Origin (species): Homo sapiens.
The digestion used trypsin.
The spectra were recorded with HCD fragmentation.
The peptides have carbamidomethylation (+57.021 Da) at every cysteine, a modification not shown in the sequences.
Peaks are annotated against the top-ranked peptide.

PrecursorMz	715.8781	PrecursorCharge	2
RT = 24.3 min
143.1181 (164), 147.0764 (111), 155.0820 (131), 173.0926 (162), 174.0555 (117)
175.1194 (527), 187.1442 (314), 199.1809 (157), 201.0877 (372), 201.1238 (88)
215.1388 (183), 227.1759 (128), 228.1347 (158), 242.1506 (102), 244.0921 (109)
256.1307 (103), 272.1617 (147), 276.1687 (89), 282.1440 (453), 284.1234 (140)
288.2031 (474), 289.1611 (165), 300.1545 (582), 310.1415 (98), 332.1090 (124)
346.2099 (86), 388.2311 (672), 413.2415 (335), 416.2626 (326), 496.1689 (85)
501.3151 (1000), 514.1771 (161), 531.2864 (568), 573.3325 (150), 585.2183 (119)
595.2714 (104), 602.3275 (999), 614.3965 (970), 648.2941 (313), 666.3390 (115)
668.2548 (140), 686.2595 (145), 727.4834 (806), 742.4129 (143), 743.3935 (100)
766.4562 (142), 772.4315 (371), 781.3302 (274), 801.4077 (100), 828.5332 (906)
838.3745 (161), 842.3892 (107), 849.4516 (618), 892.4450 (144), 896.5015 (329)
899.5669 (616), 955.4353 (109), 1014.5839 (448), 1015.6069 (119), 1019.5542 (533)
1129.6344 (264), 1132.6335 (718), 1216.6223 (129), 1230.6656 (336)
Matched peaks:
175.12 y1 +R
289.16 y2 +N
388.23 y3 +V
501.32 y4 +I
614.40 y5 +L
727.48 y6 +L
828.53 y7 +T
899.57 y8 +A
1014.58 y9 +D
1129.63 y10 +D
1230.67 y11 +T
201.09 b2 +Q[Deamidated]A
284.12 b3-18
514.18 b5-18
585.22 b6-18
686.26 b7-18
173.09 a2
187.14 internal TL-28
199.18 internal LL-28
215.14 internal TL
227.18 internal LL
332.11 internal TDD
Shortlist:
* Q[Deamidated]ATDDATLLIVNR [confident]
Elemental formula: C60H103N17O23; Calculated monoisotopic mass: 1429.7413 Da; Precursor mass error: +0.3 ppm; Share of listed intensity explained: 46%; From protein: E3 ubiquitin-protein ligase BRE1B (RNF40, O75150); Taxon: Homo sapiens; Observed mass: 1429.742 Da; Order taken from the database: Q1-A2